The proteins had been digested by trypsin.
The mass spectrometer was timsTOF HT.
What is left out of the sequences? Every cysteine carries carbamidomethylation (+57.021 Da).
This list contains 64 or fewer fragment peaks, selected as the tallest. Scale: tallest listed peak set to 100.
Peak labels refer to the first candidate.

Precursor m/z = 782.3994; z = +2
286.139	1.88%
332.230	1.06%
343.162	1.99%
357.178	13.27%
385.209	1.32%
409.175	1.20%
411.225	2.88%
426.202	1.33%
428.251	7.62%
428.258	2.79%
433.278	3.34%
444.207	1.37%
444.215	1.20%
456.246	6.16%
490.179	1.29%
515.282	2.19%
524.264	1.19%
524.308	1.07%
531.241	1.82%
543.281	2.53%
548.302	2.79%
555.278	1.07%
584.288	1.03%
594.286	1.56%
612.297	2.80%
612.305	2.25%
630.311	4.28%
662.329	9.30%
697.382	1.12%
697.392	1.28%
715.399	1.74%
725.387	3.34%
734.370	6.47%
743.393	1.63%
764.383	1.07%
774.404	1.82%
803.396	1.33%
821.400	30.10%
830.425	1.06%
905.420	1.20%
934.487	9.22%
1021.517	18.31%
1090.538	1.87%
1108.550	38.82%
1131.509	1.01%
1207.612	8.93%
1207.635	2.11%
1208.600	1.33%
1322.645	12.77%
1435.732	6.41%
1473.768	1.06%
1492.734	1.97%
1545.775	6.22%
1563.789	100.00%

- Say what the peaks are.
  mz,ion
332.230,y3 +KGK
433.278,y4 +T
548.302,y5 +D
734.370,y7 +AD
821.400,y8 +S
934.487,y9 +I
1021.517,y10 +S
1108.550,y11 +S
1207.612,y12 +V
1322.645,y13 +N[Deamidated]
1435.732,y14 +L
1492.734,y15 +G
357.178,b4
456.246,b5 +V
543.281,b6 +S
630.311,b7 +S
743.393,b8 +I
830.425,b9 +S
1131.509,b12 +ADD
803.396,y8-H2O
1090.538,y11-H2O
612.297,b7-H2O
725.387,b8-H2O
428.251,a5
515.282,a6
715.399,a8
1563.789,parent
286.139,int. GLN[Deamidated]
385.209,int. GLN[Deamidated]V

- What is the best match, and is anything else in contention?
  AGLN[Deamidated]VSSISADDTKGK (confidence 0.99)

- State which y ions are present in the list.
  y3, y4, y5, y7, y8, y9, y10, y11, y12, y13, y14 and y15.